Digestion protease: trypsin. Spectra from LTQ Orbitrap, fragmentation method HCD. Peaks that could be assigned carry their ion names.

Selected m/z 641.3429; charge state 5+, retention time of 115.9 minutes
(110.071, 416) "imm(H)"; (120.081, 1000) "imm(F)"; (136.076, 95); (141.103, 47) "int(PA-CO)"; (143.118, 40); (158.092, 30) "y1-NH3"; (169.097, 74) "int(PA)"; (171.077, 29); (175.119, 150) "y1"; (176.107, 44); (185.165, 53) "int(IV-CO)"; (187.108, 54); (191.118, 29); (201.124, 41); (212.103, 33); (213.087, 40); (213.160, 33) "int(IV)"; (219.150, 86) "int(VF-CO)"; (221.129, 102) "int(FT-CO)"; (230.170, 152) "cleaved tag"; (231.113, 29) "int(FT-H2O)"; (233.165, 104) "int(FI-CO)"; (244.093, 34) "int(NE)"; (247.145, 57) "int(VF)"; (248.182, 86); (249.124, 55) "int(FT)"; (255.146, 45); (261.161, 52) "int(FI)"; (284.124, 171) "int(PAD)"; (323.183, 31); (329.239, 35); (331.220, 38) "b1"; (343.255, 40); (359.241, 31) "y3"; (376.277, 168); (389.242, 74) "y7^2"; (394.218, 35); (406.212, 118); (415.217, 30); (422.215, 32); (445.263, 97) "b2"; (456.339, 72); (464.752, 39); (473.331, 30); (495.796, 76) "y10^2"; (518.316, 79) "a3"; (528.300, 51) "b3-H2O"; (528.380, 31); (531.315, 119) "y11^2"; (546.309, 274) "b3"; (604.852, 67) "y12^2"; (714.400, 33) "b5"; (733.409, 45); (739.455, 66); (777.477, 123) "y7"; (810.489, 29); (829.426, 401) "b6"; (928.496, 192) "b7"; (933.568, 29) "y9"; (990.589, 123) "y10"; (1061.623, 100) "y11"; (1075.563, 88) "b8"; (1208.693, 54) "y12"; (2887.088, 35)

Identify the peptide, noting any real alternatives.
(tmt)-TNTPADVFIVFTDNETFAGGVHPAIALR
ID confidence: firm
Other candidates: nothing close

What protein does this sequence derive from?
RNA-binding protein RO60 (RO60, P10155), residues 457 to 484.

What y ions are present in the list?
y1, y3, y7, y9, y10, y11 and y12.

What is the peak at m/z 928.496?
m/z 928.496 is assigned as b7, that is, the first 7 residues (TNTPADV), charge 1+.

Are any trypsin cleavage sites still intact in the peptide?
Missed cleavages: none.